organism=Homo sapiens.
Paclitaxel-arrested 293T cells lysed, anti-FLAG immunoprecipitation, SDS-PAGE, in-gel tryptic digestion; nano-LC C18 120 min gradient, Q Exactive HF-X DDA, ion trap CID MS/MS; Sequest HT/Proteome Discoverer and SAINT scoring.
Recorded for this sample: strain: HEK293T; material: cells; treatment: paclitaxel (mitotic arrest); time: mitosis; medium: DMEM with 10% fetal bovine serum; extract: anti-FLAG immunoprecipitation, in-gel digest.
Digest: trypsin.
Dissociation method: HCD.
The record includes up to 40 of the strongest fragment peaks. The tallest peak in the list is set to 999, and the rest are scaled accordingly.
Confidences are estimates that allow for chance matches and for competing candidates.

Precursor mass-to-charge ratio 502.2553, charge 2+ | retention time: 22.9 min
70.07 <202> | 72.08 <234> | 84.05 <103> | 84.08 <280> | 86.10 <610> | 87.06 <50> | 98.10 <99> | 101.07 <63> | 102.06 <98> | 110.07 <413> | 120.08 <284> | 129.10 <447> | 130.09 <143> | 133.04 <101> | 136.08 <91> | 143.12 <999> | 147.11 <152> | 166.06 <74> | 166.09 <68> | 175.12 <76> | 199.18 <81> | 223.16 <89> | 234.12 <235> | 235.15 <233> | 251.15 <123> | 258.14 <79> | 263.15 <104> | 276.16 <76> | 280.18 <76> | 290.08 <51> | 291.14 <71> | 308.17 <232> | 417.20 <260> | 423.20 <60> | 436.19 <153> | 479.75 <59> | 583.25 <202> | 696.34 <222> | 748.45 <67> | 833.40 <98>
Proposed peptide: [Carbamidomethyl]-LHLFC[Carbamidomethyl]EK
Match confidence: fairly confident, 85%
Formula: C45H70N12O12S
Precursor error: +0.4 ppm
Explained intensity: 74%
Cleavages seen: 6 of 6
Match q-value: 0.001
Protein: E3 ubiquitin-protein ligase TRIM21 (TRIM21, P19474)
Location: 99-105
Protein's organism: Homo sapiens
Neutral mass: 1002.496 Da
Residues the ladder does not order: none
Identified fragments:
| m/z | ion |
|---|---|
| 143.12 | a(1) |
| 86.10 | immonium L/I |
| 129.10 | y(1)-H2O |
| 110.07 | immonium H |
| 120.08 | immonium F |
| 84.08 | immonium K-NH3 |
| 417.20 | y(6)²⁺ |
| 308.17 | b(2) |
| 696.34 | y(5) |
| 583.25 | y(4) |
| 436.19 | y(3) |
| 147.11 | y(1) |
| 130.09 | y(1)-NH3 |
| 251.15 | internal-HL |
| 84.05 | immonium E-H2O |
| 133.04 | immonium C(cam) |
| 102.06 | immonium E |
| 833.40 | y(6) |
| 223.16 | internal-HL-CO |
| 258.14 | y(2)-H2O |
| 280.18 | a(2) |
| 276.16 | y(2) |
| 290.08 | internal-C[Carbamidomethyl]E |